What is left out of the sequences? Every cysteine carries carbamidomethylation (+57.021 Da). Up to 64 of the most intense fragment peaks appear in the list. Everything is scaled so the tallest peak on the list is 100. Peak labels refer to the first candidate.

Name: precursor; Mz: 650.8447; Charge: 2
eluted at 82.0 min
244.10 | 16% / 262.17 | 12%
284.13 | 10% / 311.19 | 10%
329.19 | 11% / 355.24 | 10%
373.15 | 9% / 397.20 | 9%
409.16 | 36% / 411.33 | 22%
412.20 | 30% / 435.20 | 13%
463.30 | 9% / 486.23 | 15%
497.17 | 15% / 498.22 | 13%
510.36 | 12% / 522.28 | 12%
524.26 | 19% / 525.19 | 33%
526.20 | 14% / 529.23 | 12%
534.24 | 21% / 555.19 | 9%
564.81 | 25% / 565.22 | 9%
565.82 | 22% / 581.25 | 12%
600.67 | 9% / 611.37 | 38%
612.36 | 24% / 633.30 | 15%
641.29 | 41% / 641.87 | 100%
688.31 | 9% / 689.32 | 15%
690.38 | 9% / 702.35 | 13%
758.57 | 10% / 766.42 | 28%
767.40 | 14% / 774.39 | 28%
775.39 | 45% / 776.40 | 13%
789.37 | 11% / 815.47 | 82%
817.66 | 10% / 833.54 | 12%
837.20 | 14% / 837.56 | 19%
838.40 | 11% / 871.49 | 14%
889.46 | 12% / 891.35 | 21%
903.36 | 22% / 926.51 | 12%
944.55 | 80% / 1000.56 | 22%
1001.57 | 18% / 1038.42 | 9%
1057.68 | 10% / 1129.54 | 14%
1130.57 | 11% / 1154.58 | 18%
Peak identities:
284.13,y2
397.20,y3
510.36,y4
611.37,y5
758.57,y6
815.47,y7
944.55,y8
1057.68,y9
564.81,y10(2+)
244.10,b3
486.23,b5
1154.58,b11
926.51,y8-H2O
525.19,b6-H2O
329.19,a4
641.87,prec-H2O(2+)
526.20,b6-H2O+i
Candidates:
- GDAIEGFTLLHK [0.99]
Modified residues: none
Precursor error: -5.7 ppm
Bond coverage: 10 of 11

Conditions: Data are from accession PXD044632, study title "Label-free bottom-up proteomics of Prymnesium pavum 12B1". Organism(s): Prymnesium parvum. Bottom-up label-free proteomics of the haptophyte alga Prymnesium parvum strain 12B1, aimed at finding tryptic peptides that confirm expression of the putative giant PKZILLA polyketide synthase proteins. One cell pellet was digested and injected three times as technical replicates. Sample details: strain: 12B1; material: lyophilized cell pellet; extract: tryptic peptides (urea/SDS lysate). Proteins were cut into peptides with trypsin. Spectra were acquired by CID fragmentation; the instrument was Orbitrap Fusion. MS2 resolution: low (0.5 m/z tolerance).